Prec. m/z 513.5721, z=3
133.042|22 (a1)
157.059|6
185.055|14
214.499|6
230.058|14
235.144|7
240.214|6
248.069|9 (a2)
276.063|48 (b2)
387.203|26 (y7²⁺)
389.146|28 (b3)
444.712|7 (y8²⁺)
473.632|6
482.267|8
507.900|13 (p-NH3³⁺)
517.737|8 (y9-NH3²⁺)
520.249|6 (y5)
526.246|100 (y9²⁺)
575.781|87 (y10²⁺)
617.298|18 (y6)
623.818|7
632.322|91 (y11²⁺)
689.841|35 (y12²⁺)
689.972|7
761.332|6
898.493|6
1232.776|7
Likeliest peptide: C[Carbamidomethyl]DLVYDRPSGNSR (very strong, 99%)
Modifications: carbamidomethylation on C1
Calculated monoisotopic mass: 1537.6943 Da
Precursor error: +0.1 ppm
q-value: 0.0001
Taxon: Caenorhabditis elegans
Precursor neutral mass: 1537.694 Da
Stretches of unproven order: S9-R13

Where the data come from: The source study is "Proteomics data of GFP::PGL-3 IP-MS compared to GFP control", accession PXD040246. The biological material was derived from Caenorhabditis elegans. Recorded for this sample: material: embryos; treatment: heat stress (26 °C); extract: GFP-Trap immunoprecipitation. Protease used: trypsin. Run on Orbitrap Exploris 480, fragmented with HCD.